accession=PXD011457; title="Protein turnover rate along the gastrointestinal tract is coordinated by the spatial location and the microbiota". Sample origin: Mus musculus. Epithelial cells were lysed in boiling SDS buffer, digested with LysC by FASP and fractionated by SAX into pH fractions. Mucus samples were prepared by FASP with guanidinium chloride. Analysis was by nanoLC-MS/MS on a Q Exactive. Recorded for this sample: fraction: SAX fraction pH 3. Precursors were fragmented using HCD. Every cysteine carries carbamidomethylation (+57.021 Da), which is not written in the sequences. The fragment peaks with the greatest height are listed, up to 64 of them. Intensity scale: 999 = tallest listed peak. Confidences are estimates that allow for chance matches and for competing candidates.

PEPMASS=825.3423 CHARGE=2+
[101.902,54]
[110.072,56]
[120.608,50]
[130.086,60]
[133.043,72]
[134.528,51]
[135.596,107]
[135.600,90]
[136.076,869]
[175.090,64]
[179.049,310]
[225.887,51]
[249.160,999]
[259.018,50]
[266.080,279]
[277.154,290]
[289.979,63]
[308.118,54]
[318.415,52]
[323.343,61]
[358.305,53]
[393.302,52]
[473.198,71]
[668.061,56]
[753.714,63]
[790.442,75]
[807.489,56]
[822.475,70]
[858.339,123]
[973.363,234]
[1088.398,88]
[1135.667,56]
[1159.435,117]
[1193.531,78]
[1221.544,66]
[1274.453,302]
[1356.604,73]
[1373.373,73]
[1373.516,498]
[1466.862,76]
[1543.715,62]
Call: YIVDADDRSGEYSC
Confidence: 99%
PTMs: only the fixed ones
Chemical formula: C68H100N18O28S
Precursor error: +1.5 ppm
Share of listed intensity explained: 71%
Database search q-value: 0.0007
Organism: Mus musculus
Cleavage: one end was not made by the enzyme
Order not shown by the fragments: Y1-I2, R8-E11
Peak identities:
249.160: a2
136.076: immonium Y
1373.516: y12
179.049: y1
1274.453: y11
277.154: b2
266.080: y2
973.363: y8
858.339: y7
1159.435: y10
1088.398: y9
133.043: immonium C(cam)
1221.544: b11